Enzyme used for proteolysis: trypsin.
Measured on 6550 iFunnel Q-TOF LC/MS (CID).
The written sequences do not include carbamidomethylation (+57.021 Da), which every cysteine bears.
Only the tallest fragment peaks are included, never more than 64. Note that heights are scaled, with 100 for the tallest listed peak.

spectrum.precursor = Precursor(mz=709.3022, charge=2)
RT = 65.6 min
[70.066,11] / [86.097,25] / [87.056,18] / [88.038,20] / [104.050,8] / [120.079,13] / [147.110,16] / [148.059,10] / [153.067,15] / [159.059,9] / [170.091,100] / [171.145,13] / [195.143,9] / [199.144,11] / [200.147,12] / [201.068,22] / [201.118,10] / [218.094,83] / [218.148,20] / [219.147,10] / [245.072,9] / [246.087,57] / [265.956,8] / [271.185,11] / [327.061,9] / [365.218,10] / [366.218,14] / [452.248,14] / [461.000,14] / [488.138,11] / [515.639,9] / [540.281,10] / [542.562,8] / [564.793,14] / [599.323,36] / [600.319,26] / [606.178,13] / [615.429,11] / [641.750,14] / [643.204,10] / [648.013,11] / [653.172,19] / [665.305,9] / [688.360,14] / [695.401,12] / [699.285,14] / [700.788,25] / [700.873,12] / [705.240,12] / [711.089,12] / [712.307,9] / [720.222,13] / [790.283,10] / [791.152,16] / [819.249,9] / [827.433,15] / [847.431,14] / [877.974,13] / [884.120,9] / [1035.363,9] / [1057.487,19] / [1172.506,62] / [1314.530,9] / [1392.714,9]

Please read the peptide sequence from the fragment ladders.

At charge 2+, a precursor m/z of 709.3022 gives a neutral mass of 1416.590 Da.

y ions read from the C-terminal end; the starting point is water plus a proton (19.018):
y2 218.148: +199.130 = a gap that may be A + K (this step gives no order)
y3 365.218: +147.070 = F
y4 452.248: +87.030 = S
y5 599.323: +147.075 = F
y7 827.433: +228.110 = a gap that may be D + L/I, or E + V, or M + P (this step gives no order)
y9 1057.487: +230.054 = maybe D + D
y10 1172.506: +115.019 = D
From the last y ion to the intact peptide (MH+): 245.09 = a gap that may be M + N (this step gives no order)

b series, N-terminal end first, starting from the mass of a proton (1.007):
b2 246.087: +245.080 = a gap that may be M + N (this step gives no order)
b? 720.222: +474.135 = residues left unassigned

From b 720.222, y 827.433 and the neutral mass: 129.05 = E
From b 720.222, y 599.323 and the neutral mass: 99.06 = V

Together the steps give <245.080>D<230.054>EVFSF<199.130>, with each open stretch written as its mass.

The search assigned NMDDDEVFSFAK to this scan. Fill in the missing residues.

NM weighs 245.083, for the gap of 245.080.
DD weighs 230.054, for the gap of 230.054.
AK weighs 199.132, for the gap of 199.130.
Whole peptide: calculated 1416.587 Da, measured 1416.590.

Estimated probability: 0.99
Fragment annotation: 218.148 y2; 365.218 y3; 452.248 y4; 599.323 y5; 827.433 y7; 1057.487 y9; 1172.506 y10; 246.087 b2; 720.222 b6; 1035.363 b9-H2O; 87.056 a1; 218.094 a2; 700.788 precursor-NH3^2; 88.038 D immonium; 120.079 F immonium